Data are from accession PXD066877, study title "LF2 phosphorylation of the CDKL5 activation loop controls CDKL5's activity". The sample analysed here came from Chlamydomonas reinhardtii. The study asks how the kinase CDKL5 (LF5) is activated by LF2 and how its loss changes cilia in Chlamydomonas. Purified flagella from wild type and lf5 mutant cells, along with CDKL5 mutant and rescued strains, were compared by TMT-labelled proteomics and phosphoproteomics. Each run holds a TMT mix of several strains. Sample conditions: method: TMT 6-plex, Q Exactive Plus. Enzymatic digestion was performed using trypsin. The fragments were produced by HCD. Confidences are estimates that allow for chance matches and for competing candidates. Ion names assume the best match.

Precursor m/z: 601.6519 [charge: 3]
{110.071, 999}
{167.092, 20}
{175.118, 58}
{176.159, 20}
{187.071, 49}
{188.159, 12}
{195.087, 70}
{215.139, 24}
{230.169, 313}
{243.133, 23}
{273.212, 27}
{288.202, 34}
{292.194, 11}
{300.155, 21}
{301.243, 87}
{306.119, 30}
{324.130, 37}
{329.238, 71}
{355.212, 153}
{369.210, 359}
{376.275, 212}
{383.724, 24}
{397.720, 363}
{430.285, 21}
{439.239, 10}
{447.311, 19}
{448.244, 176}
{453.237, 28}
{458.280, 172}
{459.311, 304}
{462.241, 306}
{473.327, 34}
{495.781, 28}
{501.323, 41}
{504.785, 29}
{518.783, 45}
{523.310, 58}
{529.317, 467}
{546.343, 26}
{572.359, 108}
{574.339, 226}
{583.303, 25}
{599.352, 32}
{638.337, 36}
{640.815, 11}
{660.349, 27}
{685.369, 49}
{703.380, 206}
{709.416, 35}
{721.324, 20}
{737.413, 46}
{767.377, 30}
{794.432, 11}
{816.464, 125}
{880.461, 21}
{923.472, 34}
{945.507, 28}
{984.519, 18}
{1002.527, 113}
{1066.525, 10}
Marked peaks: 376.275 is y1 +K[TMT6plex] | 523.310 is y2 +M[Oxidation] | 638.337 is y3 +D | 767.377 is y4 +E | 880.461 is y5 +L | 1066.525 is y7 +GE | 329.238 is b1 +[TMT6plex]-V | 458.280 is b2 +E | 529.317 is b3 +A | 737.413 is b5 +AH | 369.210 is b5²⁺ | 794.432 is b6 +G | 397.720 is b6²⁺ | 923.472 is b7 +E | 462.241 is b7²⁺ | 518.783 is b8²⁺ +L | 583.303 is b9²⁺ +E | 640.815 is b10²⁺ +D | 459.311 is y2-CH4SO | 574.339 is y3-CH4SO | 703.380 is y4-CH4SO | 816.464 is y5-CH4SO | 945.507 is y6-CH4SO | 1002.527 is y7-CH4SO | 453.237 is b7-H2O²⁺ | 301.243 is a1 | 430.285 is a2 | 501.323 is a3 | 709.416 is a5 | 167.092 is int. HG-CO | 187.071 is int. GE | 195.087 is int. HG | 215.139 is int. EL-CO | 243.133 is int. EL | 300.155 is int. GEL | 306.119 is int. HGE-H2O | 324.130 is int. HGE | 110.071 is H immonium | 230.169 is intact tag
Likeliest peptide: [TMT6plex]-VEAAHGELEDM[Oxidation]K[TMT6plex]
Posterior probability: 99%
Elemental formula: C71[13C]8H129N17[15N]2O26S
Calculated monoisotopic mass: 1801.9286 Da
Share of listed intensity explained: 85%
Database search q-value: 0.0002
Protein: Coiled-coil flagellar protein (MBO2, Q8S4W6)
Species: Chlamydomonas reinhardtii
Order not shown by the fragments: A4-H5